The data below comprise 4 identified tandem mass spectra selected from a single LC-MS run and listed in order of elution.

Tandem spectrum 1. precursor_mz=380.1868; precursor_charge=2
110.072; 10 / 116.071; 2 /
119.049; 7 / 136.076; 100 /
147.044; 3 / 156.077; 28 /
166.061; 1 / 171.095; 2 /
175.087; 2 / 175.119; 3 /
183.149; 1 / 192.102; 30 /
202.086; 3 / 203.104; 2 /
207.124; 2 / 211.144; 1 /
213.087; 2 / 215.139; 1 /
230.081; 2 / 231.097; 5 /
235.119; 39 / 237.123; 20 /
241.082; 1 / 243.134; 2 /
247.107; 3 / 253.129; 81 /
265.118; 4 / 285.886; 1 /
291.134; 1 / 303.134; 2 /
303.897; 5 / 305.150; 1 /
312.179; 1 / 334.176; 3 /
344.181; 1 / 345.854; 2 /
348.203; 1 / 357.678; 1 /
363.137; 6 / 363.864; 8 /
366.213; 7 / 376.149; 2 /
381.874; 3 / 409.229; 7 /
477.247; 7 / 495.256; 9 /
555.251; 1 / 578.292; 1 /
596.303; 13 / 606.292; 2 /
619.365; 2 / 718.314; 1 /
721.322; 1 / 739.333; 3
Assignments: 110.072: imm(H), 136.076: imm(Y), 156.077: y1+, 183.149: int. LP-CO, 203.104: int. TE-CO, 211.144: int. LP, 213.087: int. TE-H2O, 215.139: int. EL-CO, 231.097: int. TE, 235.119: y2-H2O+, 237.123: a2+, 243.134: int. EL, 247.107: b2-H2O+, 253.129: y2+, 265.118: b2+, 344.181: int. TEL, 348.203: y3-H2O+, 366.213: y3+, 376.149: b3-H2O+, 477.247: y4-H2O+, 495.256: y4+, 578.292: y5-H2O+, 596.303: y5+
Leading candidate: YTELPH [99%]
Formula: C35H50N8O11
Matched intensity: 75%
Observed mass: 758.359 Da

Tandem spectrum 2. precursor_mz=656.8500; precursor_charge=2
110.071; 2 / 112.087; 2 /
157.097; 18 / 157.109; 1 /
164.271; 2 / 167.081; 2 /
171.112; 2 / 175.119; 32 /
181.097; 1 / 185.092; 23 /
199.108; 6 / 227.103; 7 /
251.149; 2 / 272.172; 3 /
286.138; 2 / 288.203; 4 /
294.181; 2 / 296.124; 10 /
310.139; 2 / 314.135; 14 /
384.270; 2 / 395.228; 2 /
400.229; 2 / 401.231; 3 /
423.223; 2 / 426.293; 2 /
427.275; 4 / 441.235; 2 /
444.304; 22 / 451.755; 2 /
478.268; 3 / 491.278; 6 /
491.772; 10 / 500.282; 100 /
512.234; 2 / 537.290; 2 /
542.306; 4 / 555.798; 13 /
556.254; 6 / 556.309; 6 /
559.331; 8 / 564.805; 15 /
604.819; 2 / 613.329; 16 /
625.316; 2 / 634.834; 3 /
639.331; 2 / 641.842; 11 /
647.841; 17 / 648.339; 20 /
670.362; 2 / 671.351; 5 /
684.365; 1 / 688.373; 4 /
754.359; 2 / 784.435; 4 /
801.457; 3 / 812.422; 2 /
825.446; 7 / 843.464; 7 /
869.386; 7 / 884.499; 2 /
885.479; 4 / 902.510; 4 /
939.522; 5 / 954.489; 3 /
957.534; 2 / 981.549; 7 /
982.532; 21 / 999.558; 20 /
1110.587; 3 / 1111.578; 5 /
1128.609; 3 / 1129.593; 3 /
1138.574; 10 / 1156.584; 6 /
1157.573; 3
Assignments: 112.087: imm(R-NH3), 157.097: a2+, 157.109: y1-H2O+, 167.081: b2-H2O+, 171.112: int. PT-CO, 175.119: y1+, 181.097: int. PT-H2O, 185.092: b2+, 199.108: int. PT, 227.103: int. PE, 286.138: a3+, 296.124: b3-H2O+, 314.135: b3+, 401.231: y6++, 426.293: y3-H2O+, 427.275: y3-NH3+, 441.235: int. EPTL, 444.304: y3+, 451.755: y7++, 491.278: y8-H2O++, 491.772: y8-NH3++, 500.282: y8++, 512.234: b5+, 542.306: y4-NH3+, 555.798: y9-H2O++, 559.331: y4+, 564.805: y9++, 604.819: y10-NH3++, 613.329: y10++, 625.316: b6+, 647.841: p-H2O++, 648.339: p-NH3++, 670.362: y5-H2O+, 671.351: y5-NH3+, 688.373: y5+, 754.359: b7+, 784.435: y6-NH3+, 801.457: y6+, 869.386: b8+, 884.499: y7-H2O+, 885.479: y7-NH3+, 902.510: y7+, 981.549: y8-H2O+, 982.532: y8-NH3+, 999.558: y8+, 1110.587: y9-H2O+, 1111.578: y9-NH3+, 1128.609: y9+, 1138.574: b10+
Leading candidate: SPEPTLEDIRR [99%]
Formula: C55H93N17O20
Matched intensity: 83%
Observed mass: 1311.685 Da

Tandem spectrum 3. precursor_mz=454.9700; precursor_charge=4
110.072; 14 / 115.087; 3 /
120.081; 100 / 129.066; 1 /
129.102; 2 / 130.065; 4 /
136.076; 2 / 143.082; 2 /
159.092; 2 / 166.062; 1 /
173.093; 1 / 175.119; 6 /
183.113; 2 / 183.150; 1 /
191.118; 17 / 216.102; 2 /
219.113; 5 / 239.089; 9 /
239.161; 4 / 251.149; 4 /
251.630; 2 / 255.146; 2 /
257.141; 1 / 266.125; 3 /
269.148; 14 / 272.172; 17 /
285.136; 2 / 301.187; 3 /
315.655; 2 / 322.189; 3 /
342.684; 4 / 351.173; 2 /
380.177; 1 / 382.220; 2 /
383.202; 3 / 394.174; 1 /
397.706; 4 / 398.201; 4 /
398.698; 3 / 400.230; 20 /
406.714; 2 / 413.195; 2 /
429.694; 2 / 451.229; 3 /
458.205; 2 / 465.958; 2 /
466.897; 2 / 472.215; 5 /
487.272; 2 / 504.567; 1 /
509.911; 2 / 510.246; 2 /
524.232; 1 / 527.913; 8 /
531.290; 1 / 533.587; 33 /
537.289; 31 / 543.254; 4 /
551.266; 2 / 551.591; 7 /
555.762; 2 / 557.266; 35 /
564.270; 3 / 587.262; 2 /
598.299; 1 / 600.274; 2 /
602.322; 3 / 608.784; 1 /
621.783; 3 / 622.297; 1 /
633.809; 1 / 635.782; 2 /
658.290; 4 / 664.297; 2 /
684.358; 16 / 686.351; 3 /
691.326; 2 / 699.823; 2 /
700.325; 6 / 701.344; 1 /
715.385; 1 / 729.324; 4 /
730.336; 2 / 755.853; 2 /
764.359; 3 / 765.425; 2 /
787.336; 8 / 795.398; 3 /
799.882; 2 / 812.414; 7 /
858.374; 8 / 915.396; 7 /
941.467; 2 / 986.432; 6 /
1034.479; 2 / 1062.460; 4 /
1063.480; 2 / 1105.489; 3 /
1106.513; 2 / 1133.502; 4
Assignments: 110.072: imm(H), 115.087: int. AA-CO, 120.081: imm(F), 143.082: int. AA, 159.092: imm(W), 175.119: y1+, 191.118: a2+, 219.113: b2+, 255.146: y2-NH3+, 257.141: int. FH-CO, 266.125: int. HQ, 269.148: y4++, 272.172: y2+, 285.136: int. FH, 342.684: y5++, 382.220: y3-H2O+, 383.202: y3-NH3+, 398.201: y6-NH3++, 400.230: y3+, 406.714: y6++, 413.195: int. QFH, 429.694: b7-H2O++, 466.897: y10+++, 472.215: int. AERD, 509.911: y11+++, 510.246: int. FHQP, 533.587: y12+++, 537.289: y4+, 555.762: y8-NH3++, 557.266: y13+++, 564.270: y8++, 621.783: y9++, 684.358: y5+, 691.326: y10-NH3++, 755.853: y11-NH3++, 764.359: y11++, 795.398: y6-NH3+, 799.882: y12++, 812.414: y6+, 941.467: y7+, 1133.502: b9+
Leading candidate: FAAERDWEQFHQPR [99%]
Formula: C82H113N25O23
Matched intensity: 69%
Observed mass: 1815.851 Da

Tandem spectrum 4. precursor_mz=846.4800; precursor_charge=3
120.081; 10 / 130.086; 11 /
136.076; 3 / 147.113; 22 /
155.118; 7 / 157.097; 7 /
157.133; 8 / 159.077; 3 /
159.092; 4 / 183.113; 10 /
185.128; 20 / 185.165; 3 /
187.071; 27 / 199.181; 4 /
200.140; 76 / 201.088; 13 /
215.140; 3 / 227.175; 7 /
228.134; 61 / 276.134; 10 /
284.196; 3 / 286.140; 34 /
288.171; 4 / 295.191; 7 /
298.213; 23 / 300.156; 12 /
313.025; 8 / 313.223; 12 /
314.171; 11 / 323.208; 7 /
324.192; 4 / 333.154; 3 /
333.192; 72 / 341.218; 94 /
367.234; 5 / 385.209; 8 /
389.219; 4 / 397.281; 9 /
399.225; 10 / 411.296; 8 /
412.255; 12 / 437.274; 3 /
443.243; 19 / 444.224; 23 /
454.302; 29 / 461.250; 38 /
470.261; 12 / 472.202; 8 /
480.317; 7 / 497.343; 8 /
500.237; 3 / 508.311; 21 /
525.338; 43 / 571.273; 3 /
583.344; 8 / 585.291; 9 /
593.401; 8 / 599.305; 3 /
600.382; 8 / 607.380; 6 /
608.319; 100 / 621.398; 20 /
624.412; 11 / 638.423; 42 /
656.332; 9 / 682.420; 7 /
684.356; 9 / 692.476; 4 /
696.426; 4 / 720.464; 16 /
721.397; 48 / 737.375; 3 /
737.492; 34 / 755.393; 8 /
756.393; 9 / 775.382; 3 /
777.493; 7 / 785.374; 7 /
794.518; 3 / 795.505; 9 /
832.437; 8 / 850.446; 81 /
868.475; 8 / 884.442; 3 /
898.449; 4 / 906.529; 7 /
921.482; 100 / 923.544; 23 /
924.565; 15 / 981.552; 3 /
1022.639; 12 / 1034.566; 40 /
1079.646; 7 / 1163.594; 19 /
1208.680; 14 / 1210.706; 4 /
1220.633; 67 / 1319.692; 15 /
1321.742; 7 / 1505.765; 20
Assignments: 120.081: imm(F), 130.086: y1-NH3+, 147.113: y1+, 157.097: int. VG, 157.133: int. LA-CO, 159.077: int. GE-CO, 159.092: imm(W), 185.128: int. LA, 187.071: int. GE, 199.181: int. LL-CO, 200.140: int. NL-CO, 201.088: int. AE, 227.175: int. LL, 228.134: int. NL, 276.134: int. FQ, 284.196: int. ALV, 286.140: int. VGE, 298.213: int. LLA, 300.156: int. GEL, 314.171: int. ELA, 333.192: y2+, 341.218: int. NLL, 385.209: int. VGEV, 389.219: int. LFQ, 397.281: int. LALV, 399.225: int. LVGE, 411.296: int. LLLA, 443.243: y3-H2O+, 444.224: y3-NH3+, 454.302: int. NLLL, 461.250: y3+, 608.319: y4+, 721.397: y5+, 832.437: y6-H2O+, 850.446: y6+, 921.482: y7+, 1034.566: y8+, 1220.633: y10+, 1319.692: y11+, 1505.765: y13+
Leading candidate: [Acetyl]-PRNLLLALVGEVGELAELFQWK [99%]
Formula: C119H189N29O32
Matched intensity: 67%
Observed mass: 2536.418 Da

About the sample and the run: The sample analysed here came from Homo sapiens. Spectra were acquired by HCD fragmentation.